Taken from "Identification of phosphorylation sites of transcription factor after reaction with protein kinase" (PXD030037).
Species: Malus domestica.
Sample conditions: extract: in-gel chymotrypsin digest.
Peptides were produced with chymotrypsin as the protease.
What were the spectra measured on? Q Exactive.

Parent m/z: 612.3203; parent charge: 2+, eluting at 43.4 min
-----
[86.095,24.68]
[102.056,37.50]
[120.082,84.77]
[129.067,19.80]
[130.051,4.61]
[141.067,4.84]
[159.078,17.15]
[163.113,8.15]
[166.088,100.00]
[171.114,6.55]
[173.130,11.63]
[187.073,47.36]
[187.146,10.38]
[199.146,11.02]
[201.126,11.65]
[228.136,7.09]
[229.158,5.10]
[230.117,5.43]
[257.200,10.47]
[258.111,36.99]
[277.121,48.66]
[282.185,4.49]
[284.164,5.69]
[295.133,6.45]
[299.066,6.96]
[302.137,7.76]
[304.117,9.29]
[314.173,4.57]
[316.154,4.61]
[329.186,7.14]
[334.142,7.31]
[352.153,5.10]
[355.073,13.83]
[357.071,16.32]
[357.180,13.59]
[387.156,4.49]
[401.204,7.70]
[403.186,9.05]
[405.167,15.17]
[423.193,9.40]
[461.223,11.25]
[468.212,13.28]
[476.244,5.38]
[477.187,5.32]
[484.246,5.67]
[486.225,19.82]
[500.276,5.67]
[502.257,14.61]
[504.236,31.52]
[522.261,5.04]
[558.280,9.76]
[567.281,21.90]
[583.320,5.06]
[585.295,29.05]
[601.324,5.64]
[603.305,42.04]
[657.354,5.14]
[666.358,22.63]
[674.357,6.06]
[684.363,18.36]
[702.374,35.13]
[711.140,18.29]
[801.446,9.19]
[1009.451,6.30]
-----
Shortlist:
1. VTTSDVVVAGEF | 0.99
Mods: none; Theoretical neutral mass: 1222.6081 Da; Observed mass: 1222.626 Da
Annotation: 102.056 = imm E; 120.082 = imm F; 129.067 = internal AG; 159.078 = internal GE-CO; 166.088 = y1; 171.114 = internal VA; 173.130 = a2; 187.073 = internal GE; 199.146 = internal VV; 201.126 = b2; 228.136 = internal VAG; 258.111 = internal AGE; 277.121 = y2-H2O; 284.164 = b3-H2O; 295.133 = y2; 302.137 = internal SDV; 304.117 = internal TSD; 314.173 = internal DVV; 334.142 = y3-H2O; 352.153 = y3; 357.180 = internal VAGE; 401.204 = internal SDVV; 403.186 = internal TSDV; 405.167 = internal TTSD; 423.193 = y4; 476.244 = a5; 486.225 = b5-H2O; 504.236 = b5; 522.261 = y5; 585.295 = b6-H2O; 603.305 = b6; 684.363 = b7-H2O; 702.374 = b7; 801.446 = b8